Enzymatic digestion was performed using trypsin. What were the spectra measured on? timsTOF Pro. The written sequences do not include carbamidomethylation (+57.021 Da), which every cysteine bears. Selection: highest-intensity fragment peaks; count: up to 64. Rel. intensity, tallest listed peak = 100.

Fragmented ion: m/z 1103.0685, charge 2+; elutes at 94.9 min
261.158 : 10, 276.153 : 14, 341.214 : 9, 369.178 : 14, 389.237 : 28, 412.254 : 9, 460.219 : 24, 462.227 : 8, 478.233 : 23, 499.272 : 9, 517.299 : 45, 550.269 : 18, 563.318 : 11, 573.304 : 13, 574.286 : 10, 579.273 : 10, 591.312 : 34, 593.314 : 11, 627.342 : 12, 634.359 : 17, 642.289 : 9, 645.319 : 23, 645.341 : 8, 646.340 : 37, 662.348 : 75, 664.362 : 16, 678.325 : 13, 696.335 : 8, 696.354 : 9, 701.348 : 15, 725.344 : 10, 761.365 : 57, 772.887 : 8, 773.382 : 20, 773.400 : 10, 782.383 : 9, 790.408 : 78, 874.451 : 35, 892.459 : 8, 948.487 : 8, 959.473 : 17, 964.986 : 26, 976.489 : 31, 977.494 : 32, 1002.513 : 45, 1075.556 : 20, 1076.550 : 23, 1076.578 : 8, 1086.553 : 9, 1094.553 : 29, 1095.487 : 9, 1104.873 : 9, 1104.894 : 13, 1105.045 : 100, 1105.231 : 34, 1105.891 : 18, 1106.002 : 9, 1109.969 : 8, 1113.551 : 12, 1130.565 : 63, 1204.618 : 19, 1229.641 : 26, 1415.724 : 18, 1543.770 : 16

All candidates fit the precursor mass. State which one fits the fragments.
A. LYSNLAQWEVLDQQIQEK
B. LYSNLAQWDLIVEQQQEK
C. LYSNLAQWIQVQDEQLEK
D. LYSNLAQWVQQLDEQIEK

D
How many b and y ions does each candidate match? 13 for A, 11 for B, 14 for C and 18 for D.

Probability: 0.99
Peak labels:
* 790.408 = b7
* 662.348 = b6
* 1130.565 = y9
* 761.365 = y6
* 1002.513 = y8
* 517.299 = y4
* 646.340 = y5
* 874.451 = y7
* 591.312 = b5
* 977.494 = b8 M+1
* 976.489 = b8
* 1094.553 = precursor-NH3++
* 389.237 = y3
* 964.986 = y16++
* 1229.641 = y10
* 460.219 = b4-H2O
* 645.319 = b6-NH3
* 478.233 = b4
* 1076.550 = b9 M+1
* 1075.556 = b9
* 773.382 = b7-NH3
* 1415.724 = y11
* 634.359 = a6
* 959.473 = b8-NH3
* 1543.770 = y12
* 276.153 = y2
* 573.304 = b5-H2O
* 1113.551 = y9-NH3
* 563.318 = a5
* 574.286 = b5-NH3
* 948.487 = a8